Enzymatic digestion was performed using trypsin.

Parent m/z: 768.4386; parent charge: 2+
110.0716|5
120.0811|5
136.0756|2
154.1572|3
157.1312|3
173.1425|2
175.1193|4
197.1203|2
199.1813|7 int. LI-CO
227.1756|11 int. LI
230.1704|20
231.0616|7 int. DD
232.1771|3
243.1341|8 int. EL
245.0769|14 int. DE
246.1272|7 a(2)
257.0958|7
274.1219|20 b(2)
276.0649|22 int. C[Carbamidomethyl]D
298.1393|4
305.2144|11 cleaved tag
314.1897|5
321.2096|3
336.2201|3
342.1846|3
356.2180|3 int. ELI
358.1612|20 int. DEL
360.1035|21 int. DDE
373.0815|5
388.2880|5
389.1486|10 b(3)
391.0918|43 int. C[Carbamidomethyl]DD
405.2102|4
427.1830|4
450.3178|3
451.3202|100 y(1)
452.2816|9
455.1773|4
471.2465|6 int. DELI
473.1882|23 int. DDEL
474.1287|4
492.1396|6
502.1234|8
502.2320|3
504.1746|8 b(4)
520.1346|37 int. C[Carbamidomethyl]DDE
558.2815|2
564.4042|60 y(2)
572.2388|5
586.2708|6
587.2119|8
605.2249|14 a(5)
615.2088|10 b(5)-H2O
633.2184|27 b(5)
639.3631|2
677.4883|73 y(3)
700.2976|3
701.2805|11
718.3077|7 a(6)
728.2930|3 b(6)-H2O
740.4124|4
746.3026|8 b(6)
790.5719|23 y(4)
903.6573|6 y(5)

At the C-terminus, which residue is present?
Lysine, i.e. K.

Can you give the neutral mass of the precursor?
Computed: 1534.863 Da. Method: (m/z − 1.00728) × 2.

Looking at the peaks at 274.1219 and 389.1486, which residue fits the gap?
The spacing comes out at 115.0267. That corresponds to aspartate (D), residue mass 115.0269.

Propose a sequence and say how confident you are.
IC[Carbamidomethyl]DDELILIK[TMTpro], near certain, 99%

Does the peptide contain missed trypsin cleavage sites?
Count: 0.